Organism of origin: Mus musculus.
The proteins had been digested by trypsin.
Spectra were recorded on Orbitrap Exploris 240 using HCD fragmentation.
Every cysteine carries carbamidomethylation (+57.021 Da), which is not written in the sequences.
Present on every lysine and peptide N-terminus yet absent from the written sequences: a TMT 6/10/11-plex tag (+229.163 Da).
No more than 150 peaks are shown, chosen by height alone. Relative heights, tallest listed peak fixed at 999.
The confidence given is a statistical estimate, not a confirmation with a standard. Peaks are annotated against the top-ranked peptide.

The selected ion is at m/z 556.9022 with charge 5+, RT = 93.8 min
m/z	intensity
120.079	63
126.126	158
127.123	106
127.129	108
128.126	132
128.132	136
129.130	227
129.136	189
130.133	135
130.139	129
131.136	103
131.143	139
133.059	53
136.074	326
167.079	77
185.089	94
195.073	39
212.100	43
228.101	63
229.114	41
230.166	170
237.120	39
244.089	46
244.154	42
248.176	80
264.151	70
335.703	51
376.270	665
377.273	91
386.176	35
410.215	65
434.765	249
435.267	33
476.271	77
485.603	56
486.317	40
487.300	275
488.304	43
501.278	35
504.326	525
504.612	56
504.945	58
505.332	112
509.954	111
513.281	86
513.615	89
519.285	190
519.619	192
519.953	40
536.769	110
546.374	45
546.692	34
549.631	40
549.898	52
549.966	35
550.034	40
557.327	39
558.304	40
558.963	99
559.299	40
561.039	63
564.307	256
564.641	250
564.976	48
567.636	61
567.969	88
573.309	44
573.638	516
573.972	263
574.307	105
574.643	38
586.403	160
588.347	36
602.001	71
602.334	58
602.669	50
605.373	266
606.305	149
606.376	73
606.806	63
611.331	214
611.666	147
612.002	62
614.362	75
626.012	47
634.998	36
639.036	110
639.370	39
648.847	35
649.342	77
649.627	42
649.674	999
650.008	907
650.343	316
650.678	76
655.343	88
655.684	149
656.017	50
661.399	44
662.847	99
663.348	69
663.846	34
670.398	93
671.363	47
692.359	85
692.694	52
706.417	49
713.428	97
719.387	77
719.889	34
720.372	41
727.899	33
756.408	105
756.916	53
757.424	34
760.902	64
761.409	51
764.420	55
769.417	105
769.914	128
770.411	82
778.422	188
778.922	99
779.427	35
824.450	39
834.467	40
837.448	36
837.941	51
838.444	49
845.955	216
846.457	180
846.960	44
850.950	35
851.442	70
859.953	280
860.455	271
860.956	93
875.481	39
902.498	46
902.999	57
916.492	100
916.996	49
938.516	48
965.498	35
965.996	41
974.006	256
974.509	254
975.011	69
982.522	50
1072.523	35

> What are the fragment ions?
y1 (376.270) | y2 (504.326) | y3 (605.373) | y4 (706.417) | y5 (834.467) | b7 (1072.523) | b7++ (536.769) | b8+++ (410.215) | b9++ (671.363) | b10++ (727.899) | b10+++ (485.603) | b11++ (778.422) | b11+++ (519.285) | b12++ (859.953) | b12+++ (573.638) | b13++ (916.492) | b13+++ (611.331) | b14++ (974.006) | b14+++ (649.674) | b15+++ (692.359) | y2-H2O (486.317) | y2-NH3 (487.300) | y2-NH3++ (244.154) | y3-NH3 (588.347) | b8-NH3++ (606.305) | b9-NH3++ (662.847) | b10-NH3++ (719.387) | b11-H2O++ (769.417) | b11-NH3++ (769.914) | b12-H2O++ (850.950) | b12-NH3++ (851.442) | b14-NH3++ (965.498) | internal LD (229.114) | internal DQ (244.089) | imm(Y) (136.074) | tag ion (230.166) | tag reporter (126.126) | tag reporter (127.123) | tag reporter (127.129) | tag reporter (128.126) | tag reporter (128.132) | tag reporter (129.130) | tag reporter (129.136) | tag reporter (130.133) | tag reporter (130.139) | tag reporter (131.136) | tag reporter (131.143) | y1 13C (377.273) | y2-NH3 13C (488.304) | y2 13C (505.332) | b11+++ 13C (519.619) | b11+++ 13C2 (519.953) | b12+++ 13C (573.972) | b12+++ 13C2 (574.307) | b12+++ 13C3 (574.643) | y3 13C (606.376) | b8-NH3++ 13C (606.806) | b13+++ 13C (611.666) | b13+++ 13C2 (612.002) | b14+++ 13C (650.008) | b14+++ 13C2 (650.343) | b14+++ 13C3 (650.678) | b9-NH3++ 13C (663.348) | b9-NH3++ 13C2 (663.846) | b15+++ 13C (692.694) | b10-NH3++ 13C (719.889) | b11-NH3++ 13C (770.411) | b11++ 13C (778.922) | b11++ 13C2 (779.427) | b12++ 13C (860.455) | b12++ 13C2 (860.956) | b13++ 13C (916.996) | b14-NH3++ 13C (965.996) | b14++ 13C (974.509) | b14++ 13C2 (975.011)

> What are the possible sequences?
RLEEEADRLITYLDQTTQK 0.99

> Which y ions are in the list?
y1, y2, y3, y4 and y5.

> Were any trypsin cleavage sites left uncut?
2 found, after R1 and R8.

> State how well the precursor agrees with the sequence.
The error is -13.5 ppm relative to the theoretical m/z of 556.9097.